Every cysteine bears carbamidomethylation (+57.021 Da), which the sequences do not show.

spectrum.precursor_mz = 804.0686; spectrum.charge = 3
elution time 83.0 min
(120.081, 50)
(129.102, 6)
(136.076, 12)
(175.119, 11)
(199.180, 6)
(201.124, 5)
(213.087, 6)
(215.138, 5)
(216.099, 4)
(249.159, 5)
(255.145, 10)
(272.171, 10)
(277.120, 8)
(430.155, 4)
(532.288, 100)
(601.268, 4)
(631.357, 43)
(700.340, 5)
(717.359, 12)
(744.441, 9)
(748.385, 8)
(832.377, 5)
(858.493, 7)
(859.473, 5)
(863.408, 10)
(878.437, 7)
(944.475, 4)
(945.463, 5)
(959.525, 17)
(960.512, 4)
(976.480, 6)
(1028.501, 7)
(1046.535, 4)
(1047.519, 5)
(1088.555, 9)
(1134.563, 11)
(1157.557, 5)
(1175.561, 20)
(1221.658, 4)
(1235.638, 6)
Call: FDGALNVDLTEFQ[Deamidated]TNLVPYPR
Reliability: very low, 30%
Other possibilities: FDGALNVDLTEFQTN[Deamidated]LVPYPR (very low, 10%); another sequence or form (low, 60%)
Localization is not certain.
Observed mass: 2409.184 Da
Annotated peaks, taking the likeliest candidate: 120.081 [imm. F]; 136.076 [imm. Y]; 175.119 [y1]; 215.138 [int(LT)]; 216.099 [int(TN)]; 255.145 [y2-17]; 272.171 [y2]; 277.120 [int(EF)]; 532.288 [y4]; 601.268 [b6-17]; 631.357 [y5]; 700.340 [b7-17]; 717.359 [b7]; 744.441 [y6]; 832.377 [b8]; 858.493 [y7]; 945.463 [b9]; 959.525 [y8]; 1028.501 [b10-18]; 1046.535 [b10]; 1088.555 [y9]; 1157.557 [b11-18]; 1175.561 [b11]; 1235.638 [y10]

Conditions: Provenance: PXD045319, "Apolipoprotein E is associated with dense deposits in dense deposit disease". The sample under study is from Homo sapiens. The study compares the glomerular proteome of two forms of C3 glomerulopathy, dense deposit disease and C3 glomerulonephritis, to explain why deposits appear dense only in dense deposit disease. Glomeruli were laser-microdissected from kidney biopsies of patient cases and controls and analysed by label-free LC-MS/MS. FFPE kidney sections; glomeruli laser-microdissected, heat-extracted in Tris/zwittergent, reduced (TCEP), alkylated, trypsin/LysC digested; nanoLC C18 80-min gradient, DDA on Orbitrap Exploris 480 or Q Exactive HF. The sample: material: laser-microdissected glomeruli (FFPE kidney biopsy). The digestion used trypsin.